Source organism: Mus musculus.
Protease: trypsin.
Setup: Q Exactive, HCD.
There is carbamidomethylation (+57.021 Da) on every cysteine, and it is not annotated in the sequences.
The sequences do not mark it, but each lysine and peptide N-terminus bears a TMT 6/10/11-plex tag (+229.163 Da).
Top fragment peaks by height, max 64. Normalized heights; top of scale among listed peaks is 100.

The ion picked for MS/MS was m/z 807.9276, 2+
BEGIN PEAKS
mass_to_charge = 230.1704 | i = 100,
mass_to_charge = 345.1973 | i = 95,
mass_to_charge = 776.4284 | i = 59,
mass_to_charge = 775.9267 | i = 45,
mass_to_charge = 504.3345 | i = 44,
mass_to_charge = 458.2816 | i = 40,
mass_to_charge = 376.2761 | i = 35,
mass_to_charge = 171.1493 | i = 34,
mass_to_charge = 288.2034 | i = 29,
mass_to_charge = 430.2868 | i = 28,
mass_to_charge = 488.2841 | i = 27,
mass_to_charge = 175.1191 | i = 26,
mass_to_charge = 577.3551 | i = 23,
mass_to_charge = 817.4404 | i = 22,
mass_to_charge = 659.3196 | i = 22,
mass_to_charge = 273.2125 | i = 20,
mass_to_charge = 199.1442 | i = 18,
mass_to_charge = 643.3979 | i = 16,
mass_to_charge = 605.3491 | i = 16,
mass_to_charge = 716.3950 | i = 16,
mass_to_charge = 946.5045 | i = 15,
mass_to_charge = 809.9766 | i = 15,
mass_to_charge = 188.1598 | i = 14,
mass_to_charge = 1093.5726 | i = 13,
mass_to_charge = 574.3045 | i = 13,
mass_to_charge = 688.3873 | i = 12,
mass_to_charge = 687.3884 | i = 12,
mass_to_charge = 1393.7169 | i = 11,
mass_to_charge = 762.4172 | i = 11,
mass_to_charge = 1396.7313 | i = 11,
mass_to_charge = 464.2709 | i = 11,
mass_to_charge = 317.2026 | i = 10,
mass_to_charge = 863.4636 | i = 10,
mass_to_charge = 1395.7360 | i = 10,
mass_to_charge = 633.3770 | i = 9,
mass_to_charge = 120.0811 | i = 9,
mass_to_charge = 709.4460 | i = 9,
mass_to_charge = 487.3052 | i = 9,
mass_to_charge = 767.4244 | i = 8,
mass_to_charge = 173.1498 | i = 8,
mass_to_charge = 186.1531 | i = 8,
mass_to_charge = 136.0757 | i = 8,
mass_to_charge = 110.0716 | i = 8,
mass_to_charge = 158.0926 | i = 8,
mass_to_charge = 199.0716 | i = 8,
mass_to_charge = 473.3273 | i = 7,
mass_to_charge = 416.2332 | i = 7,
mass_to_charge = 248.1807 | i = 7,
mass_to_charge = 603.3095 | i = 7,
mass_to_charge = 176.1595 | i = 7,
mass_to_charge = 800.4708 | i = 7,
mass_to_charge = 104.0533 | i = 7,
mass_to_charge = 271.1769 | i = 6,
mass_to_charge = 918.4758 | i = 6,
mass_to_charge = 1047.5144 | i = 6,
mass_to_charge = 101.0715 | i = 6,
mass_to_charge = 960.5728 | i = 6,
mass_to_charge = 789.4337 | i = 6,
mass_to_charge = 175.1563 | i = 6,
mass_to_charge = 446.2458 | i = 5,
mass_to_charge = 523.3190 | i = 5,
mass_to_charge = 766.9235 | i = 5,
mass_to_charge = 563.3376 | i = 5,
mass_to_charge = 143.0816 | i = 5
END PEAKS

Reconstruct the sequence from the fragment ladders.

The neutral mass is 1613.841 Da for the 2+ precursor at m/z 807.9276.

y series from the C-terminal end, starting value H2O + H+ (19.018):
y1 376.2761: +357.2583 = K(+229.16)
y2 504.3345: +128.0584 = Q
y3 633.3770: +129.0425 = E
y4 762.4172: +129.0402 = E
y5 863.4636: +101.0464 = T
MH+ exceeds the last y ion by 751.38, corresponding to unidentified residues

b ladder, read from the N-terminal end, beginning with a proton (1.007):
b1 345.1973: +344.1900 = D with the terminal +229.16
b2 458.2816: +113.0843 = L/I
b3 605.3491: +147.0675 = F

Between the cleavages of b 605.3491 and y 863.4636, by the precursor mass: 147.04 = M(+15.99)

Calculated mass 1613.838 Da; matched peptide DIFM(ox)TEEQK. The masses do not tell L from I, so that choice is not read from the ladders.

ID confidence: 0.99
Fragment annotation:
* 101.0715 = imm. Q
* 104.0533 = imm. M
* 120.0811 = imm. F
* 230.1704 = intact tag
* 317.2026 = a1
* 345.1973 = b1
* 376.2761 = y1
* 430.2868 = a2
* 458.2816 = b2
* 487.3052 = y2-NH3
* 504.3345 = y2
* 577.3551 = a3
* 605.3491 = b3
* 633.3770 = y3
* 688.3873 = b4-CH4SO
* 762.4172 = y4
* 775.9267 = precursor-CH4SO 2+
* 776.4284 = precursor-CH4SO 2+ 13C
* 789.4337 = b5-CH4SO
* 863.4636 = y5
* 918.4758 = b6-CH4SO
* 946.5045 = y6-CH4SO
* 1047.5144 = b7-CH4SO
* 1093.5726 = y7-CH4SO